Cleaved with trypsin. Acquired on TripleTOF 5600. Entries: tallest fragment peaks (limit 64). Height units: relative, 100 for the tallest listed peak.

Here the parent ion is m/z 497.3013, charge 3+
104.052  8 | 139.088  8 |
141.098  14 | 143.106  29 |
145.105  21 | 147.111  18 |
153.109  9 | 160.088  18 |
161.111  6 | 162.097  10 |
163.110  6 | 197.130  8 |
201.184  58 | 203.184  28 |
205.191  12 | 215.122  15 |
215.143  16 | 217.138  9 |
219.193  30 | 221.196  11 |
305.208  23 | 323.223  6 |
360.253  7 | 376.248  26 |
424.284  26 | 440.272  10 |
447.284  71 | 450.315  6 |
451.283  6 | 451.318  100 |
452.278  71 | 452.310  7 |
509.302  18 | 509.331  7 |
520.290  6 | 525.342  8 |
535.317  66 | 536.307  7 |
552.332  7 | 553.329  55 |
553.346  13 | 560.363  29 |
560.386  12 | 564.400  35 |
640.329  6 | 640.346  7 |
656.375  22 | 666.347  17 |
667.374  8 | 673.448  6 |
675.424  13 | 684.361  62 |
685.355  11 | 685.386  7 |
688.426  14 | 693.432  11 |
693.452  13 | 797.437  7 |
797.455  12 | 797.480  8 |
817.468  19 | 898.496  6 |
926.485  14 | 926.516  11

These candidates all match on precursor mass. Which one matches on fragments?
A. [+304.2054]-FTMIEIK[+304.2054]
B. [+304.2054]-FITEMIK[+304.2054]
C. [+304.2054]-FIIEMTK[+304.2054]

A. Matched b and y ions stand at 8 for A, 4 for B and 2 for C.

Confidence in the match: 99%
Identified fragments: 451.318 -> y1, 564.400 -> y2, 693.452 -> y3, 452.278 -> b1, 553.329 -> b2, 684.361 -> b3, 797.455 -> b4, 926.485 -> b5, 675.424 -> y3-18, 535.317 -> b2-18, 666.347 -> b3-18, 424.284 -> a1, 525.342 -> a2, 656.375 -> a3, 898.496 -> a5, 104.052 -> imm M